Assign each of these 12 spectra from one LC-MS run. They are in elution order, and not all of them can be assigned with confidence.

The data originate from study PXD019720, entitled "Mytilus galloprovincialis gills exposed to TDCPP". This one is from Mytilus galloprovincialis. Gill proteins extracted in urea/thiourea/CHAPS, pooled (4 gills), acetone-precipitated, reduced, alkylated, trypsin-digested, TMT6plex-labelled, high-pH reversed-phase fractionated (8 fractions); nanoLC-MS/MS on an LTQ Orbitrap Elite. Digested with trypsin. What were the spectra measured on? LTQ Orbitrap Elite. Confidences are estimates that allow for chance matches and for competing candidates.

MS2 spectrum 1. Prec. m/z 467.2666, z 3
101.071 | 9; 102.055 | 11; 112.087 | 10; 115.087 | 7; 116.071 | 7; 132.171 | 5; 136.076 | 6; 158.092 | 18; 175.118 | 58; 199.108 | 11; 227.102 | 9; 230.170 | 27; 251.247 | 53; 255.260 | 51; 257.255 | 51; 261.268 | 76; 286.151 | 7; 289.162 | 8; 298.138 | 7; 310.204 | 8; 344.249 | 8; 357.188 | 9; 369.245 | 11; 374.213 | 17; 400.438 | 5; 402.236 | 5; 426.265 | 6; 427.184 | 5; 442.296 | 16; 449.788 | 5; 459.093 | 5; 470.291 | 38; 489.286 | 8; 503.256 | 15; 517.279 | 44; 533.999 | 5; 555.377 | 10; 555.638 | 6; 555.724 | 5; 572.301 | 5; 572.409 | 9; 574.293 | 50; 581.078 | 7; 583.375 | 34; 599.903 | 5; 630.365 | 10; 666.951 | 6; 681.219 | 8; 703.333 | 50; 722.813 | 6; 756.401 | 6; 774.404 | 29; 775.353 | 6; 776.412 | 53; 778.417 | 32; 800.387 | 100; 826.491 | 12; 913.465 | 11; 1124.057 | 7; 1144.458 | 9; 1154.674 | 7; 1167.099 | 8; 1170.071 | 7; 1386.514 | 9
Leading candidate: (tmt)-RTIPEAEQAR
Certainty: secure
Assigned peaks: y7 = 800.387, y1 = 175.118, y6 = 703.333, y5 = 574.293, b2-NH3 = 470.291, b3-NH3 = 583.375, tag ion = 230.170, y1-NH3 = 158.092, y3 = 374.213, y4 = 503.256, b5 = 826.491, y8 = 913.465, imm(E) = 102.055, imm(R-NH3) = 112.087, y3-NH3 = 357.188, imm(Q) = 101.071, a3 = 572.409, int(PEA) = 298.138, int(PEAE) = 427.184

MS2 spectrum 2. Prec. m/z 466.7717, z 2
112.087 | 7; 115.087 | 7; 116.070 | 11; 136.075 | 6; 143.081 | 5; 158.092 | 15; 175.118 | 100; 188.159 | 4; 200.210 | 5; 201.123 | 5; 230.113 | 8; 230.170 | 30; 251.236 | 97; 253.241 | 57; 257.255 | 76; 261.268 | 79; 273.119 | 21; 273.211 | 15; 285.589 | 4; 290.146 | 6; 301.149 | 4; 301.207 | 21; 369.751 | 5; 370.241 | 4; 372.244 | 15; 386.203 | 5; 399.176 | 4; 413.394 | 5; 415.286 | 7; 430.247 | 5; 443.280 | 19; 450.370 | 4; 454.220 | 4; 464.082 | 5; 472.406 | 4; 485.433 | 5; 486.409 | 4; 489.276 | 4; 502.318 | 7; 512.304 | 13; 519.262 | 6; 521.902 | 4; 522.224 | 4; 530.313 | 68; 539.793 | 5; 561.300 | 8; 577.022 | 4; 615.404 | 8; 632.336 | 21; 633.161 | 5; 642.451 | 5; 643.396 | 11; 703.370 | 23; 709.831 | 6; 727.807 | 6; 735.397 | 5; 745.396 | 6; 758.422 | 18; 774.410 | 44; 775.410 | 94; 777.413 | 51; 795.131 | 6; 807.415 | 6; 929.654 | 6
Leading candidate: (tmt)-AAASLDR
Certainty: probable
Assigned peaks: y1 = 175.118, b4 = 530.313, tag ion = 230.170, b1 = 301.207, y2-NH3 = 273.119, y6 = 632.336, b3 = 443.280, b6 = 758.422, a1 = 273.211, b2 = 372.244, y1-NH3 = 158.092, b4-H2O = 512.304, b5 = 643.396, a5 = 615.404, int(AAS) = 230.113, y5 = 561.300, a3 = 415.286, imm(R-NH3) = 112.087, a4 = 502.318, y2 = 290.146, y3-NH3 = 386.203

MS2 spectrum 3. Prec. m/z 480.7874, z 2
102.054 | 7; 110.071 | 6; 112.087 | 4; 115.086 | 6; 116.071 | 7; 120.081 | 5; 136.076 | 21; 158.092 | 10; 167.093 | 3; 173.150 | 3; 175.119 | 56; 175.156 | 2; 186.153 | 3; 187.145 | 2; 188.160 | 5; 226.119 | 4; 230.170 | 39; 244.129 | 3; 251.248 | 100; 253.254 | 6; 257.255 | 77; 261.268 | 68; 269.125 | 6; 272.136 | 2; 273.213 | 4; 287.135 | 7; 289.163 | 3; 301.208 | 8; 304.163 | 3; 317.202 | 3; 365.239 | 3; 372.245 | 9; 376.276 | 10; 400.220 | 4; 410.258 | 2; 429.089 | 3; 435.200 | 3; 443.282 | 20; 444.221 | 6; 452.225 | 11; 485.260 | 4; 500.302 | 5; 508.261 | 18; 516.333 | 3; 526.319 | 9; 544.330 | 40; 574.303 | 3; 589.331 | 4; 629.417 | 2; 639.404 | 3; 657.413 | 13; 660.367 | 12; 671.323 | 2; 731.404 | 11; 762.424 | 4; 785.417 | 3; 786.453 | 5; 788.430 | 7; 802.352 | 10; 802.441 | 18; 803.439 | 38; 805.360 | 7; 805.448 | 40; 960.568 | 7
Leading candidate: (tmt)-AAATLER
Certainty: probable
Assigned peaks: y1 = 175.119, b4 = 544.330, tag ion = 230.170, b3 = 443.282, b5 = 657.413, y6 = 660.367, y1-NH3 = 158.092, b4-H2O = 526.319, b2 = 372.245, b1 = 301.208, prec = 960.568, y2-NH3 = 287.135, imm(E) = 102.054, b6 = 786.453, y3-NH3 = 400.220, imm(R-NH3) = 112.087, y5 = 589.331, int(AAT-H2O) = 226.119, a1 = 273.213, a4 = 516.333, int(AAT) = 244.129, y2 = 304.163, b5-H2O = 639.404, a5 = 629.417

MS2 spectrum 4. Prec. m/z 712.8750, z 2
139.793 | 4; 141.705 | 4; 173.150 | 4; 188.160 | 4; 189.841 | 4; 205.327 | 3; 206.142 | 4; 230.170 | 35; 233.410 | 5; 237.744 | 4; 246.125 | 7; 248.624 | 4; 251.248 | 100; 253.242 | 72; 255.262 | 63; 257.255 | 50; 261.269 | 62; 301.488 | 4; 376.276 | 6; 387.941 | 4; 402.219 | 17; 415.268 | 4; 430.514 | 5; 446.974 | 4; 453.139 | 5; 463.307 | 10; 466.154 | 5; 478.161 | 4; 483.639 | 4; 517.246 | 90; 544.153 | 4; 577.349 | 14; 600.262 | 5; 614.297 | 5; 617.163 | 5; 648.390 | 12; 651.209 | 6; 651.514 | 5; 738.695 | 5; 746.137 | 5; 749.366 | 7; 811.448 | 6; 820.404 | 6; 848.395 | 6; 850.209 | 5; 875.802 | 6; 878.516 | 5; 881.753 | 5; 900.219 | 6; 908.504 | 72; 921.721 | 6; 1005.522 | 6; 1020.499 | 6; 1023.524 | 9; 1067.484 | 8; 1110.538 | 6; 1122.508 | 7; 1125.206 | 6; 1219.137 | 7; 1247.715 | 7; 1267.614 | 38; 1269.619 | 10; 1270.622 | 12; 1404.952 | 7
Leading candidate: (tmt)-GDDPYANSK(tmt)
Certainty: secure
Assigned peaks: b3 = 517.246, y6 = 908.504, tag ion = 230.170, b2 = 402.219, y3 = 577.349, y4 = 648.390, y2 = 463.307, y7 = 1023.524, y1 = 376.276, y7-H2O = 1005.522, b6 = 848.395, a6 = 820.404, y5 = 811.448, b4 = 614.297

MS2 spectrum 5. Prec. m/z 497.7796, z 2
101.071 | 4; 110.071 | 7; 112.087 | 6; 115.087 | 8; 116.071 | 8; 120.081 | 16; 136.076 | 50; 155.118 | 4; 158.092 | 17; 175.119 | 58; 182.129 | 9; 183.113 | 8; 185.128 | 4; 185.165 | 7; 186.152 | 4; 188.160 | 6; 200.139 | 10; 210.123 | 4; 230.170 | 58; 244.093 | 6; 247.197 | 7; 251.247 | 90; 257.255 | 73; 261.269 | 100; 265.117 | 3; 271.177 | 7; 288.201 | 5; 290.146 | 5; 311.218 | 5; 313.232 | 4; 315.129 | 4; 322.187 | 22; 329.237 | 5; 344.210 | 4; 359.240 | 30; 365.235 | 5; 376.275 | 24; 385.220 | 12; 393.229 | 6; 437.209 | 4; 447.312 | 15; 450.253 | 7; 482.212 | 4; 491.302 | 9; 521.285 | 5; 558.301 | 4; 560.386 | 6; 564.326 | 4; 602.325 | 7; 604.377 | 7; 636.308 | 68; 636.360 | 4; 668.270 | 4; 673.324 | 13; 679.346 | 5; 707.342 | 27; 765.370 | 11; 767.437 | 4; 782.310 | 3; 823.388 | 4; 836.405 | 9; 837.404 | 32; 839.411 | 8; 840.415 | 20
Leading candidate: (tmt)-YGADALR
Certainty: favoured
Assigned peaks: b4 = 636.308, y1 = 175.119, tag ion = 230.170, imm(Y) = 136.076, y3 = 359.240, b5 = 707.342, y1-NH3 = 158.092, y6 = 602.325, y2-NH3 = 271.177, b2 = 450.253, imm(R-NH3) = 112.087, b1 = 393.229, int(GAD) = 244.093, a1 = 365.235, y2 = 288.201, b3 = 521.285, int(GADA) = 315.129

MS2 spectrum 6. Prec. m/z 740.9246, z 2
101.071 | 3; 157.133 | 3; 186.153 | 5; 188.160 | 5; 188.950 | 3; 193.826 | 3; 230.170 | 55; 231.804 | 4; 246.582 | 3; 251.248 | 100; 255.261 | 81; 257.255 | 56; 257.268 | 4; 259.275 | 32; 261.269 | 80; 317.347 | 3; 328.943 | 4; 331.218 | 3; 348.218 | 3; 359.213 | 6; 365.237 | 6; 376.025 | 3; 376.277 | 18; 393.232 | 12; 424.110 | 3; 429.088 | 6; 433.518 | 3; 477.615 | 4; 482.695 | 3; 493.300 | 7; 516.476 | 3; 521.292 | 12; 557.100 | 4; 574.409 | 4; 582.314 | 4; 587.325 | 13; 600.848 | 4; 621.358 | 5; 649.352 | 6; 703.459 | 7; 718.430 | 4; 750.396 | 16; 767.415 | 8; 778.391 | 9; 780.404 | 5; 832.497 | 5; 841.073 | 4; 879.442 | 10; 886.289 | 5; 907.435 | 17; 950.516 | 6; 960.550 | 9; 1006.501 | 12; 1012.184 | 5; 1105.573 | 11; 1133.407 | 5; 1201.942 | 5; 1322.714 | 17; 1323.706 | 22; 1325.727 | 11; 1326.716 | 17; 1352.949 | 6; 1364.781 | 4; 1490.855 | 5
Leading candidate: (tmt)-YQQEEVVK(tmt)
Certainty: probable
Assigned peaks: tag ion = 230.170, y1 = 376.277, b5 = 907.435, a4 = 750.396, b1 = 393.232, b2 = 521.292, b6 = 1006.501, b7 = 1105.573, a5 = 879.442, y6 = 960.550, b4 = 778.391, y4 = 703.459, a2 = 493.300, a1 = 365.237, b3 = 649.352, y5 = 832.497, a3 = 621.358, y3 = 574.409, imm(Q) = 101.071

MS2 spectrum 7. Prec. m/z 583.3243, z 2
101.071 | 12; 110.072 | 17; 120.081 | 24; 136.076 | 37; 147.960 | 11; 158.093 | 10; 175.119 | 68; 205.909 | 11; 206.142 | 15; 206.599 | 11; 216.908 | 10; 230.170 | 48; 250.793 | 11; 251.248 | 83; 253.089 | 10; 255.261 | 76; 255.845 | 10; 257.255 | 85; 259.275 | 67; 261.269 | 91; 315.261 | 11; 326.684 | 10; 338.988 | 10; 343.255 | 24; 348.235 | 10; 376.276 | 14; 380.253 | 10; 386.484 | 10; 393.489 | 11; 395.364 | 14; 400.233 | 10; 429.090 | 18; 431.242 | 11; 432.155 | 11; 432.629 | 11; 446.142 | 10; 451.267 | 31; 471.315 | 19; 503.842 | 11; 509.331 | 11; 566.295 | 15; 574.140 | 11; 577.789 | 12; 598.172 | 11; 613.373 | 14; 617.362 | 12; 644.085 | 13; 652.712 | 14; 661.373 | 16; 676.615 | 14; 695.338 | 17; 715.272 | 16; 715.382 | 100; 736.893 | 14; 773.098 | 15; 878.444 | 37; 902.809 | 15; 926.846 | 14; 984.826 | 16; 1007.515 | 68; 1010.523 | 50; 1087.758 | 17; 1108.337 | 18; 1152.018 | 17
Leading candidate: (tmt)-IQEDYLR
Certainty: probable
Assigned peaks: b4 = 715.382, y1 = 175.119, tag ion = 230.170, b5 = 878.444, imm(Y) = 136.076, y3 = 451.267, b1 = 343.255, b2 = 471.315, y5 = 695.338, y4 = 566.295, imm(Q) = 101.071, a1 = 315.261, y1-NH3 = 158.093

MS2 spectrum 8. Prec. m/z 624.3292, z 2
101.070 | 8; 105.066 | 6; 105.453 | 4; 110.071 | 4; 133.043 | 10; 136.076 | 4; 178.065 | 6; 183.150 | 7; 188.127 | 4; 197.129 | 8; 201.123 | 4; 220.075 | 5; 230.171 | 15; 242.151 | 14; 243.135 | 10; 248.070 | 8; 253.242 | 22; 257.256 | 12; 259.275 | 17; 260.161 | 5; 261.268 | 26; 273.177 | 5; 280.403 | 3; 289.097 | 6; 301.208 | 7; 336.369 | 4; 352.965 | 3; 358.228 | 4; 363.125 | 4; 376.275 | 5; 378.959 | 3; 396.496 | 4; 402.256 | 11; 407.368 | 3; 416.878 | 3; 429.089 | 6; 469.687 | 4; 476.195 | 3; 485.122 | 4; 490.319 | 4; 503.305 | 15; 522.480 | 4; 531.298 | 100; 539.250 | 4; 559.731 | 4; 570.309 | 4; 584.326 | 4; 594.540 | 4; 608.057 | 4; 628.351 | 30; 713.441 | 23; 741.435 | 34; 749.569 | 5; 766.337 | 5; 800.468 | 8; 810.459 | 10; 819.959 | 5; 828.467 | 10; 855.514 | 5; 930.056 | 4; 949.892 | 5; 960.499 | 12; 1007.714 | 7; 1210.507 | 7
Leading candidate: (tmt)-ATEPISC(cam)QI
Certainty: probable
Assigned peaks: b3 = 531.298, b5 = 741.435, b4 = 628.351, a5 = 713.441, a3 = 503.305, tag ion = 230.171, y2-H2O = 242.151, b2 = 402.256, b6 = 828.467, imm(C(cam)) = 133.043, b6-H2O = 810.459, y2-NH3 = 243.135, a6 = 800.468, imm(Q) = 101.070, b1 = 301.208, y2 = 260.161

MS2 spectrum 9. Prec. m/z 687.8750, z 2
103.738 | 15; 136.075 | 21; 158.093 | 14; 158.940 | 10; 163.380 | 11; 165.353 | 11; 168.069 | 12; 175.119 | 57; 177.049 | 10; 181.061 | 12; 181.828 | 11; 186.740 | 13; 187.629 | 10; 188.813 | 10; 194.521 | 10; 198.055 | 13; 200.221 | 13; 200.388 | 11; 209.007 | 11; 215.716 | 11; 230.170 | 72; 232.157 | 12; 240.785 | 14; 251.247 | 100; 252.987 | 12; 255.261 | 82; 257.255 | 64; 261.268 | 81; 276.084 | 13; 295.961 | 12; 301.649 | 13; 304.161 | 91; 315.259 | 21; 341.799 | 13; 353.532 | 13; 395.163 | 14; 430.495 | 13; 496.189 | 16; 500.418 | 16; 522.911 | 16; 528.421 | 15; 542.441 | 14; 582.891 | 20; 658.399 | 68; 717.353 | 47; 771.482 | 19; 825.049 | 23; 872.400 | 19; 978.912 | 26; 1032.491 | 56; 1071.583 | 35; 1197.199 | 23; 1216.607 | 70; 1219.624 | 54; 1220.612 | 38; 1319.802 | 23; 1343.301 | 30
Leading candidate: (tmt)-IISDIANDER
Certainty: favoured
Assigned peaks: y2 = 304.161, tag ion = 230.170, b4 = 658.399, y1 = 175.119, y9 = 1032.491, y6 = 717.353, b8 = 1071.583, a1 = 315.259, b5 = 771.482, y1-NH3 = 158.093

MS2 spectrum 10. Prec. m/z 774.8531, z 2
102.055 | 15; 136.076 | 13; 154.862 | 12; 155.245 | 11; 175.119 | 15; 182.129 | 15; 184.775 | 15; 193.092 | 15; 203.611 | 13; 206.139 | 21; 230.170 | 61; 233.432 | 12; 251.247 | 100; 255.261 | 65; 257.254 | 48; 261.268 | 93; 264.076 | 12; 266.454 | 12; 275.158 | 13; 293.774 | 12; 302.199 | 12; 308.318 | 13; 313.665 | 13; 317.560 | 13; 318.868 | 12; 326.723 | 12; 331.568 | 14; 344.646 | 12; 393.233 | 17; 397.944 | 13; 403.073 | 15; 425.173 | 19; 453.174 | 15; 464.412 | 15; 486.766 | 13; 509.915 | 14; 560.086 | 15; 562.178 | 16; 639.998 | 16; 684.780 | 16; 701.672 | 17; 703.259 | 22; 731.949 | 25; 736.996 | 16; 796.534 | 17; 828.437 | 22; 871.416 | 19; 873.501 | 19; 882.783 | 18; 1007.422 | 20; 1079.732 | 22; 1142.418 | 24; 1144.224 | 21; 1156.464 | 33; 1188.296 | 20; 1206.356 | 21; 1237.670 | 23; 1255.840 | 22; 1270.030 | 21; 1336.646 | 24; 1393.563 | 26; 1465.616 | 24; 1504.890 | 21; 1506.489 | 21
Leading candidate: (tmt)-YYWEEENMR
Certainty: outside chance
Assigned peaks: tag ion = 230.170, y8 = 1156.464, b4 = 871.416, b1 = 393.233, imm(E) = 102.055, y1 = 175.119, imm(Y) = 136.076

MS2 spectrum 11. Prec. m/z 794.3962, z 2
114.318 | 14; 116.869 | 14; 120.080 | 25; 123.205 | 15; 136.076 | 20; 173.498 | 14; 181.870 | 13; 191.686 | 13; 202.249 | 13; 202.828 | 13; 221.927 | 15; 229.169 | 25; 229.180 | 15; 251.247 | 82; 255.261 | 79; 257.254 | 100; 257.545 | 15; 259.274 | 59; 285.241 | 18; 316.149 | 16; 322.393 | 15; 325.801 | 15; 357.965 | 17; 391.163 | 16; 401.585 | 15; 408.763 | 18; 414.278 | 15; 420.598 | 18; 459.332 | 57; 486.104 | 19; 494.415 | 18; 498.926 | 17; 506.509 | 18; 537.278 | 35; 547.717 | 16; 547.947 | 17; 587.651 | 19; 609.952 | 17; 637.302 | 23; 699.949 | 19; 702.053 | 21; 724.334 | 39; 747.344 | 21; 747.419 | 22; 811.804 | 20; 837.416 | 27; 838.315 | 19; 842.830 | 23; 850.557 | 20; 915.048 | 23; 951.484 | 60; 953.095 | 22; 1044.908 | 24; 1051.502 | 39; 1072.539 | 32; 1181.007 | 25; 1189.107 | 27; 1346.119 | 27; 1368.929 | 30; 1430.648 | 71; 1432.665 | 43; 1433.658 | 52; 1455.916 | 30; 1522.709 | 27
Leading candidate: (tmt)-EYDSLVDQSFR
Certainty: uncertain
Assigned peaks: y8 = 951.484, b7 = 1051.502, b4 = 724.334, y4 = 537.278, b5 = 837.416, imm(F) = 120.080, b3 = 637.302, imm(Y) = 136.076

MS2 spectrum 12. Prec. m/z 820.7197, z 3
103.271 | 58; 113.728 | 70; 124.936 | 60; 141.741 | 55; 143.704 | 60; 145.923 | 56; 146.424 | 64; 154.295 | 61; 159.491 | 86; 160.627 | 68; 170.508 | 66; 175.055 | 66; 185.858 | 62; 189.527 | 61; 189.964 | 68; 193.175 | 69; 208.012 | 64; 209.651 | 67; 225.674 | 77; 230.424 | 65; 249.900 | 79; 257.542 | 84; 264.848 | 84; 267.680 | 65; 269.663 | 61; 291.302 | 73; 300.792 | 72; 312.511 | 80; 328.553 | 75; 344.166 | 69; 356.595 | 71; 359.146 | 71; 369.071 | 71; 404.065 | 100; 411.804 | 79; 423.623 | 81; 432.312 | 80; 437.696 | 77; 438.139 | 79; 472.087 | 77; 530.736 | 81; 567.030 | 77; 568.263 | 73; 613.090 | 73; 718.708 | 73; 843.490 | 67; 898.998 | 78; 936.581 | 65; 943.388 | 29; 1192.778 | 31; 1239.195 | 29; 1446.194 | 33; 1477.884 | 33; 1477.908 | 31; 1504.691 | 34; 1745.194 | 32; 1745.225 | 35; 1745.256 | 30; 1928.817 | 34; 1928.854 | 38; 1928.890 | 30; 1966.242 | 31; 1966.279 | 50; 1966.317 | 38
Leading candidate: no reliable match